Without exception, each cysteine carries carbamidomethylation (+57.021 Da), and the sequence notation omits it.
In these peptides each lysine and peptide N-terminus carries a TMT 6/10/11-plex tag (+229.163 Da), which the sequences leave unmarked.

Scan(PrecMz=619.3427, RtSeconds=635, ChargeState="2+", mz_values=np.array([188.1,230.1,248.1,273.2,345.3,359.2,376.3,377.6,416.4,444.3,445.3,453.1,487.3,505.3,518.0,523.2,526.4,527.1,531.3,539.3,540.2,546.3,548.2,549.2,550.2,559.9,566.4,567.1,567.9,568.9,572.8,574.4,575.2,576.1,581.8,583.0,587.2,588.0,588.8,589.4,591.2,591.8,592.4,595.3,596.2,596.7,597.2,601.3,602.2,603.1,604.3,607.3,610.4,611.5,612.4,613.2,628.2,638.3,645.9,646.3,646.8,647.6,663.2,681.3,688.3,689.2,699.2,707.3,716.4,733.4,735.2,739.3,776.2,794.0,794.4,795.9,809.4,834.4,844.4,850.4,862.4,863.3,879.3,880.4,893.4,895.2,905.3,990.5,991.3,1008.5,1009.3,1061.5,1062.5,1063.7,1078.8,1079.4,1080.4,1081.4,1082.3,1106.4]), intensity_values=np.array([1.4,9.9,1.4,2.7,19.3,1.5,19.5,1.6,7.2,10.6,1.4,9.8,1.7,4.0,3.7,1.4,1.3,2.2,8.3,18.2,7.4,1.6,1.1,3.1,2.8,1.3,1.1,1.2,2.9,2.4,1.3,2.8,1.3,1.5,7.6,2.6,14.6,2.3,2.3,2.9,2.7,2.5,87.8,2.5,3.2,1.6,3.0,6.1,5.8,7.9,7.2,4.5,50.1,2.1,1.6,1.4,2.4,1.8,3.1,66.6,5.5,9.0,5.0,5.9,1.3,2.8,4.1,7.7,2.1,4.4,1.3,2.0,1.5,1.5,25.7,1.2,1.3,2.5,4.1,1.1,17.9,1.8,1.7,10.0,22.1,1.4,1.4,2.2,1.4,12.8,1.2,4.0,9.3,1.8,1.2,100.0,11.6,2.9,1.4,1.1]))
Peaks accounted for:
mz,ion
376.3,y1 +K
505.3,y2 +E
592.4,y3 +S
707.3,y4 +D
794.4,y5 +S
893.4,y6 +V
345.3,b1 +D
444.3,b2 +V
531.3,b3 +S
646.3,b4 +D
733.4,b5 +S
862.4,b6 +E
574.4,y3-H2O
844.4,b6-H2O
416.4,a2
834.4,a6
610.4,parent-H2O++
445.3,b2 M+1
575.2,y3-H2O M+1
863.3,b6 M+1
Sequence: DVSDSEK (0.99)
Calculated mass: 1236.6603 Da | Precursor error: +8.5 ppm | Matched intensity: 49% | Cleavages seen: 6 of 6 | Observed mass: 1236.671 Da

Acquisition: The sample material stems from Escherichia coli. Sample conditions: strain: DH5-alpha; material: cell lysate digest; medium: LB broth. Proteins were digested with trypsin. Fragmentation by CID; spectra measured on Orbitrap Fusion. Fragment masses are of low resolution, good to about 0.5 m/z.